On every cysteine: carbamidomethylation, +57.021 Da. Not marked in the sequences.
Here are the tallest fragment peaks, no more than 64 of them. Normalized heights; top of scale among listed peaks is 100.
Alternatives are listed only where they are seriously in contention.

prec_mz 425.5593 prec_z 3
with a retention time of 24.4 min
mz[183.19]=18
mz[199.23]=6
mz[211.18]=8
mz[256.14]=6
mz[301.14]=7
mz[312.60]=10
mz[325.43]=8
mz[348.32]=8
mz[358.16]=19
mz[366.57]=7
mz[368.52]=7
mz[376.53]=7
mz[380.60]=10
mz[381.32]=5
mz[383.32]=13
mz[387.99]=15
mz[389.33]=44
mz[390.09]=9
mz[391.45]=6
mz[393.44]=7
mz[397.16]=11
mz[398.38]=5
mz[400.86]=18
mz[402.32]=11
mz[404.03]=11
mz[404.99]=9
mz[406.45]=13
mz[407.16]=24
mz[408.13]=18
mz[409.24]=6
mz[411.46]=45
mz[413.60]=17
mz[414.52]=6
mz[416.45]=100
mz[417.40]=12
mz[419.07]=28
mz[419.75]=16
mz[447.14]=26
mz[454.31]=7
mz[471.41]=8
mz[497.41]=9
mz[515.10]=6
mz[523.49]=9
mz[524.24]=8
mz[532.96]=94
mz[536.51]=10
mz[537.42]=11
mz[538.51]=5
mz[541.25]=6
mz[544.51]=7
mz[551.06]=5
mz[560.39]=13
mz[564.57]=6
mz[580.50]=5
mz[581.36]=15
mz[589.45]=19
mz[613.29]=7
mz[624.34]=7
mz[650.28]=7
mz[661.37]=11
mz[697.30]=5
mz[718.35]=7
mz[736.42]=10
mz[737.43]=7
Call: PIATACTIYHK
Confidence: 0.99
Cleavages seen: 7 of 10 | Peptide ends: one end was not made by the enzyme
Explained peaks:
183.19 a_2
211.18 b_2
358.16 b_7^2
383.32 b_4
411.46 y_6^2
419.75 precursor-18^3
447.14 y_3 or y_7^2
454.31 b_5
497.41 y_8^2
532.96 y_9^2
560.39 y_4
589.45 y_10^2
661.37 y_5

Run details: The sample: run type: standard; material: synthetic tryptic peptide pool. Data were collected with CID fragmentation on Orbitrap Fusion ETD. Fragment tolerance: 0.5 m/z. Sample: chemically synthesised peptides.